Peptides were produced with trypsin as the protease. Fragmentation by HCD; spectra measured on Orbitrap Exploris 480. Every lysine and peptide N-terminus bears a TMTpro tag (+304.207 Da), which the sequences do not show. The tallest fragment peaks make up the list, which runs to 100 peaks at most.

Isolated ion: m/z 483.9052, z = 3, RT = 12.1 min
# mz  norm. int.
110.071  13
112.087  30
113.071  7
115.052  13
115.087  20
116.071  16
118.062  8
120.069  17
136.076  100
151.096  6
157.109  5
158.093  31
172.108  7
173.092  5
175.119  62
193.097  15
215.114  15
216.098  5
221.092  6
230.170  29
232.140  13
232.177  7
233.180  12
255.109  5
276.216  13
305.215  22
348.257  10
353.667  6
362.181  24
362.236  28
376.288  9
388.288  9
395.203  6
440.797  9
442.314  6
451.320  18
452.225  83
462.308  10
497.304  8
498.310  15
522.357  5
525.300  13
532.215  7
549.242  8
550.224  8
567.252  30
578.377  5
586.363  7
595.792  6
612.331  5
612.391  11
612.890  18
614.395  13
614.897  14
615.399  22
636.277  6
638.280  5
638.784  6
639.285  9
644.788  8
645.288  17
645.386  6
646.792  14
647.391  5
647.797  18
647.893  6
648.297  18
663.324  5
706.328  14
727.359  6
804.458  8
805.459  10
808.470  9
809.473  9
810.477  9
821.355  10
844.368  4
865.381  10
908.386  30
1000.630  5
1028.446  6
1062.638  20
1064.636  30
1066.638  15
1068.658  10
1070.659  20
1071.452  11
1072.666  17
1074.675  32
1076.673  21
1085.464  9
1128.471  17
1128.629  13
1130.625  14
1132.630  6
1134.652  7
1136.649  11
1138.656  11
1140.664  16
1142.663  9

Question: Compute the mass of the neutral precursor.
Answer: The m/z less the proton mass (1.00728), all multiplied by 3, is 1448.694 Da.

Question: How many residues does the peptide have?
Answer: Peptide length = 10 residues.

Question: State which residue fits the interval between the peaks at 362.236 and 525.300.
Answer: The two peaks differ by 163.064; this matches tyrosine (Y), residue mass 163.063.

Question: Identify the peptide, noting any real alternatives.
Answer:
1) GYSDRDGYGR, 99%

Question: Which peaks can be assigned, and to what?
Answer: {"Imm-R-NH3": 112.087, "Imm-Y": 136.076, "y1-H2O+": 157.109, "y1-NH3+": 158.093, "y1+": 175.119, "y2-NH3+": 215.114, "y2+": 232.140, "cleaved tag": 305.215, "y6-NH3++": 353.667, "y6++": 362.181, "b1+": 362.236, "y3+": 395.203, "y4+": 452.225, "a2+": 497.304, "b2+": 525.300, "y5-H2O+": 549.242, "y5-NH3+": 550.224, "y5+": 567.252, "b3+": 612.331, "y6-NH3+": 706.328, "b4+": 727.359, "y7-NH3+": 821.355, "y8-NH3+": 908.386, "y9-NH3+": 1071.452}

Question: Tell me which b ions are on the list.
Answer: b1, b2, b3 and b4.